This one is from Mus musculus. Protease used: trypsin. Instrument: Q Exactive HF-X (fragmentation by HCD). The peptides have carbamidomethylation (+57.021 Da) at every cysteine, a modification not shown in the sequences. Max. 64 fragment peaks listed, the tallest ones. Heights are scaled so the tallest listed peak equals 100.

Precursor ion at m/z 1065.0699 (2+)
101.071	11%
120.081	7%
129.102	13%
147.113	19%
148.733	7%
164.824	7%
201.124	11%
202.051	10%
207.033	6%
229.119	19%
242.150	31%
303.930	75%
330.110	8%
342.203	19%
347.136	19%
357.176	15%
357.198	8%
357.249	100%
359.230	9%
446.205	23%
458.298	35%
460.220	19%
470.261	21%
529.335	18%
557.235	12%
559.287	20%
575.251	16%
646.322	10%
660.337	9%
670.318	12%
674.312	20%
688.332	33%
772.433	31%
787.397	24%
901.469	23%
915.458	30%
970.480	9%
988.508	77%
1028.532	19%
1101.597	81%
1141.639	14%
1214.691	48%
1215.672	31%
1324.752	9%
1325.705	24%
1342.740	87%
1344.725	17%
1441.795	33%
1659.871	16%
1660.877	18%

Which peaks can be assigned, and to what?
147.113: y1 | 357.249: y3 | 458.298: y4 | 529.335: y5 | 772.433: y7 | 901.469: y8 | 988.508: y9 | 1101.597: y10 | 1214.691: y11 | 1342.740: y12 | 1441.795: y13 | 1659.871: y14 | 229.119: b2 | 342.203: b3 | 470.261: b4 | 688.332: b5 | 787.397: b6 | 915.458: b7 | 1028.532: b8 | 1141.639: b9 | 129.102: y1-H2O | 1325.705: y12-NH3 | 670.318: b5-H2O | 201.124: a2 | 660.337: a5 | 242.150: internal LQ | 347.136: internal QW[+31.9898] | 357.176: internal DLQ | 446.205: internal QW[+31.9898]V | 460.220: internal LQW[+31.9898] | 559.287: internal LQW[+31.9898]V | 101.071: immonium Q | 1660.877: y14 isotope

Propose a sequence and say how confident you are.
LDLQW[+31.9898]VQILSEGWATPLK (prob. 0.90)

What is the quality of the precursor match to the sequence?
The theoretical value, m/z 1065.0675, yields a relative error of +2.2 ppm.

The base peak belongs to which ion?
The ion observed at m/z 357.249 is y3. It represents the last 3 residues (PLK), charge 1+.

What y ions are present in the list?
y1, y3, y4, y5, y7, y8, y9, y10, y11, y12, y13 and y14.

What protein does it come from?
Bifunctional 3'-phosphoadenosine 5'-phosphosulfate synthase 2 (Papss2, O88428), residues 253 to 270 (not unique: other genes encoding it, 1).